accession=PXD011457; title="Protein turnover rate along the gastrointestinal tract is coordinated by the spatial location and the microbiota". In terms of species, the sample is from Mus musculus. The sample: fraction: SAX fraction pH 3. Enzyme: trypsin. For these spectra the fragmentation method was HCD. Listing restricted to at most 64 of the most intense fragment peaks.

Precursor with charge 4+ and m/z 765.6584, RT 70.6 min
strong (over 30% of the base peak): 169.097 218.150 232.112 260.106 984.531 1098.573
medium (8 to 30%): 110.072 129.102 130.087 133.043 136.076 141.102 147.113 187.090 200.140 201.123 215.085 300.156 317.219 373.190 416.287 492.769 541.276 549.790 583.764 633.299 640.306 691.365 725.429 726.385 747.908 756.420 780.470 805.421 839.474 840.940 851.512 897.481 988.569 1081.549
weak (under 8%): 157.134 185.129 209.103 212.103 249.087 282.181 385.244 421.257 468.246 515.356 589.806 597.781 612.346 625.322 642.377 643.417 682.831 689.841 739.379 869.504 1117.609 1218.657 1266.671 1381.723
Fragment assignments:
| m/z | ion |
|---|---|
| 147.113 | y1 +K |
| 218.150 | y2 +A |
| 317.219 | y3 +V |
| 416.287 | y4 +V |
| 515.356 | y5 +V |
| 643.417 | y6 +Q |
| 780.470 | y7 +H |
| 851.512 | y8 +A |
| 988.569 | y9 +H |
| 1117.609 | y10 +E |
| 1218.657 | y11 +T |
| 1381.723 | y12 +Y |
| 691.365 | y12^2 |
| 747.908 | y13^2 +I |
| 805.421 | y14^2 +D |
| 840.940 | y15^2 +A |
| 897.481 | y16^2 +I |
| 260.106 | b2 +C[Carbamidomethyl]V |
| 373.190 | b3 +I |
| 642.377 | b5 +LR |
| 756.420 | b6 +N |
| 869.504 | b7 +I |
| 984.531 | b8 +D |
| 492.769 | b8^2 |
| 1098.573 | b9 +N |
| 549.790 | b9^2 |
| 1266.671 | b11 +PA |
| 129.102 | y1-H2O |
| 130.087 | y1-NH3 |
| 200.140 | y2-H2O |
| 201.123 | y2-NH3 |
| 1081.549 | b9-NH3 |
| 541.276 | b9-NH3^2 |
| 589.806 | b10-NH3^2 |
| 625.322 | b11-NH3^2 |
| 133.043 | a1 |
| 232.112 | a2 |
| 141.102 | internal-PA-CO |
| 157.134 | internal-AI-CO |
| 169.097 | internal-PA |
| 185.129 | internal-AI |
| 209.103 | internal-HA |
| 212.103 | internal-NP |
| 282.181 | internal-PAI |
| 300.156 | internal-IAD |
| 468.246 | internal-PAIAD |
| 110.072 | imm(H) |
| 136.076 | imm(Y) |
Possible identities: {"C[Carbamidomethyl]VILRNIDNPAIADIYTEHAHQVVVAK": "near certain"}
Elemental formula: C135H219N39O40S | Precursor error: +0.7 ppm | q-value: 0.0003